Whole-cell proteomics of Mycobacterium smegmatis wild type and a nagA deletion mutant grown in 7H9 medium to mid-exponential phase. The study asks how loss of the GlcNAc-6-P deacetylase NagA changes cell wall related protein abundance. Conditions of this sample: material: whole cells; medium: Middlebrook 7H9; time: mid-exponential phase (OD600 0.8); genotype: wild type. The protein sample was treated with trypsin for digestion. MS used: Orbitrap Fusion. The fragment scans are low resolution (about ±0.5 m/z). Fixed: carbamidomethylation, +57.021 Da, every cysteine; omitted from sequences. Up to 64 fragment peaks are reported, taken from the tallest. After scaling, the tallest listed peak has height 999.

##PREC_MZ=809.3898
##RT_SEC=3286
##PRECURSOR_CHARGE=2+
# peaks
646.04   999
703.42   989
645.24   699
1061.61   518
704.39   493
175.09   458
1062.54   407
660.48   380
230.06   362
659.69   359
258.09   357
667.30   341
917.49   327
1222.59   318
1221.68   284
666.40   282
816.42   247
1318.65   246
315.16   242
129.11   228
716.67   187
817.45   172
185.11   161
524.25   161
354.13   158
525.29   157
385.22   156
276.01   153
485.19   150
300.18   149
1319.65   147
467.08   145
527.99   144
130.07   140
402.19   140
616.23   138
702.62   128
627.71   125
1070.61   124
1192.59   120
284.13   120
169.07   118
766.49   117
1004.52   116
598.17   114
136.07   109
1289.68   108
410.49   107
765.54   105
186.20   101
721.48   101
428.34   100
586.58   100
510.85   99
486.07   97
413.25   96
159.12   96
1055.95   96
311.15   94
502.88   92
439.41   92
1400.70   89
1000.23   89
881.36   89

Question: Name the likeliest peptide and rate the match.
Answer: ADLPCGSTIGPMTAAR [99%]

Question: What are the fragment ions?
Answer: 175.09 -> y1, 703.42 -> y7, 816.42 -> y8, 917.49 -> y9, 1004.52 -> y10, 502.88 -> y10(2+), 1061.61 -> y11, 1221.68 -> y12, 1318.65 -> y13, 659.69 -> y13(2+), 716.67 -> y14(2+), 300.18 -> b3, 169.07 -> b2-H2O, 159.12 -> a2, 704.39 -> y7 isotope, 1062.54 -> y11 isotope, 1319.65 -> y13 isotope

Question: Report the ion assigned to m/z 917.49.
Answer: m/z 917.49 is assigned as y9, that is, the last 9 residues (TIGPMTAAR), charge 1+.